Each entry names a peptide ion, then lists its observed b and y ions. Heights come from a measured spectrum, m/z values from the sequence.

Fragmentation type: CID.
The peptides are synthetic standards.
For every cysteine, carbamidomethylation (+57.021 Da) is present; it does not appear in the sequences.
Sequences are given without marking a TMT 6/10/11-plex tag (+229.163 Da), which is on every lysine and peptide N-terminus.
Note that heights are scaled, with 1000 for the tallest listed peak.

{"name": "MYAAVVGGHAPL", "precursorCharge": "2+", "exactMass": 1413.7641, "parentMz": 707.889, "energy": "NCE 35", "m_z": [229.155,551.294,558.297,593.816,595.311,642.342,650.362,765.417,864.485,921.507,978.528,1115.587,1186.624], "intensity": [10,10,480,1000,20,50,40,40,40,20,60,20,50], "ion": ["y2","y6","b9^2","b10^2","b3","b11^2","y7","b5","b6","b7","b8","b9","b10"]}

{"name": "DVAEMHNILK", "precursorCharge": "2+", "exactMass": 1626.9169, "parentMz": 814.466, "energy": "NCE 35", "m_z": [345.197,376.276,427.276,444.266,456.726,489.360,513.747,515.303,570.289,602.444,626.831,642.371,644.345,716.487,775.386,853.546,912.445,984.586,1026.488,1113.629,1139.572,1184.666,1252.656,1283.734], "intensity": [358,889,12,271,86,605,951,247,86,284,1000,210,827,617,593,642,395,667,383,271,519,395,741,271], "ion": ["b1","y1","y5^2","b2","b6^2","y2","b7^2","b3","b8^2","y3","b9^2","y9^2","b4","y4","b5","y5","b6","y6","b7","y7","b8","y8","b9","y9"]}

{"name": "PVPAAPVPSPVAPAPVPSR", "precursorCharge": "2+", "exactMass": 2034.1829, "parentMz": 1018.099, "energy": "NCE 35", "m_z": [327.223,359.204,426.291,523.344,555.325,594.381,626.362,637.367,665.418,723.415,762.471,794.452,805.457,861.540,990.573,1045.624,1077.605,1174.658,1241.745,1273.726,1312.783,1370.779,1441.816,1480.873,1512.853,1609.906,1676.994,1708.974], "intensity": [20,20,510,10,40,270,30,110,450,160,50,90,30,230,80,50,20,390,60,20,100,970,160,30,30,1000,50,30], "ion": ["b1","y3","b2","b3","y5","b4","y6","y13^2","b5","y7","b6","y8","y17^2","b7","y10","b9","y11","y12","b11","y13","b12","y14","y15","b14","y16","y17","b16","y18"]}

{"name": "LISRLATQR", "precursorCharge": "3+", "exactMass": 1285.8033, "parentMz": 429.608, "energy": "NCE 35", "m_z": [175.119,202.616,303.178,343.254,350.239,372.727,404.225,406.781,442.300,456.338,472.785,475.262,492.824,543.370,556.853,588.346,984.640], "intensity": [220,20,60,180,680,40,370,100,290,290,110,400,210,310,1000,440,10], "ion": ["y1","y3^2","y2","b1","b4^2","y6^2","y3","b5^2","b6^2","b2","y8^2","y4","b7^2","b3","b8^2","y5","b7"]}